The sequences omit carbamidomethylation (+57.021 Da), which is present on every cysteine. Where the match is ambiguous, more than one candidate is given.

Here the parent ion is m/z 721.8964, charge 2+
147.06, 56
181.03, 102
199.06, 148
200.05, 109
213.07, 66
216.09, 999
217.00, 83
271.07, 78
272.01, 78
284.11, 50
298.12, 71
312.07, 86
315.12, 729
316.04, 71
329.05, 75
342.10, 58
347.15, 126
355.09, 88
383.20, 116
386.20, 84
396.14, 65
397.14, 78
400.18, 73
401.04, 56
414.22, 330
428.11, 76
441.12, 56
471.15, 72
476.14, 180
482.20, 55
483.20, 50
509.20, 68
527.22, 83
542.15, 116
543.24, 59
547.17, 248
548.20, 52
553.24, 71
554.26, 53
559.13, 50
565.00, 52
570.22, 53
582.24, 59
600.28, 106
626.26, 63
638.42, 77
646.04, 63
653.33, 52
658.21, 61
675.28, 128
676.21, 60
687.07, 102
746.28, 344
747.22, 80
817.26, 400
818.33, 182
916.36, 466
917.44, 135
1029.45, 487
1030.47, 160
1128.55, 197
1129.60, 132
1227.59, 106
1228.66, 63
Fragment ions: 147.06 y1, 347.15 y3, 476.14 y4, 547.17 y5, 675.28 y6, 746.28 y7, 817.26 y8, 916.36 y9, 1029.45 y10, 1128.55 y11, 1227.59 y12, 216.09 b2, 315.12 b3, 414.22 b4, 527.22 b5, 626.26 b6, 329.05 y3-H2O, 658.21 y6-NH3, 199.06 b2-NH3, 298.12 b3-NH3, 396.14 b4-H2O, 397.14 b4-NH3, 509.20 b5-H2O, 386.20 a4, 548.20 y5 iso1, 676.21 y6 iso1, 747.22 y7 iso1, 818.33 y8 iso1, 917.44 y9 iso1, 1030.47 y10 iso1, 1129.60 y11 iso1, 1228.66 y12 iso1
First choice: SQVVIVAAQAEAEK [99%]
Formula: C62H107N17O22; Precursor error: +0.4 ppm; Neutral mass: 1441.778 Da; Order taken from the database: S1-Q2, A12-E13

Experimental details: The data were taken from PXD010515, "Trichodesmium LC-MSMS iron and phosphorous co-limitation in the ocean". The sample originates from Trichodesmium erythraeum IMS101. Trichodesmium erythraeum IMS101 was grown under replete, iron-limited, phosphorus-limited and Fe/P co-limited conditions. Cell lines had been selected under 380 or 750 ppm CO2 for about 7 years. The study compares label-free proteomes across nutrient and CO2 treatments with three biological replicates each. Experimental condition: strain: IMS101. The protease used was trypsin. Instrument used: Orbitrap Fusion. The fragment scans are low resolution (about ±0.5 m/z).